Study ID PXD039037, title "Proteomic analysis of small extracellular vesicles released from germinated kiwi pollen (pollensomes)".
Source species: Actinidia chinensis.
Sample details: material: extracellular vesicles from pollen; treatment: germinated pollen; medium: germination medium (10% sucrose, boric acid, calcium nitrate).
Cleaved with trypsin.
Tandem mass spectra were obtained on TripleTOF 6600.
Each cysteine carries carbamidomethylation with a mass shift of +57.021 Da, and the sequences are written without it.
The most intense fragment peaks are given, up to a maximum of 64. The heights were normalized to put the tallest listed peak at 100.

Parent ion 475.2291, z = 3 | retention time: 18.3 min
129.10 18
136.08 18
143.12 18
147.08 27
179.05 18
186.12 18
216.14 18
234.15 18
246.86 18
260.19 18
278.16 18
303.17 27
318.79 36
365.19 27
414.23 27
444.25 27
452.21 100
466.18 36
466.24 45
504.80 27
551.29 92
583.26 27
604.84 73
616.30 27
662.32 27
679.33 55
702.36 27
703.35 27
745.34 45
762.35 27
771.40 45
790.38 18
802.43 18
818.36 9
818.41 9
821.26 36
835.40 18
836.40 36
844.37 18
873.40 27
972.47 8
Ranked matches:
1) GKDLSDEQVSSMK	almost certain, 99%
Modified residues: none | Explained intensity: 41% | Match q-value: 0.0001 | Residues the ladder does not order: G1-K2, D3-L4, S5-D6, M12-K13
Identified fragments:
  452.21 y4
  551.29 y5
  679.33 y6
  745.34 b7
  365.19 y3
  414.23 b4
  616.30 b6
  662.32 y6-NH3
  873.40 b8
  129.10 y1-H2O
  186.12 b2
  278.16 y2
  790.38 y7-H2O
  972.47 b9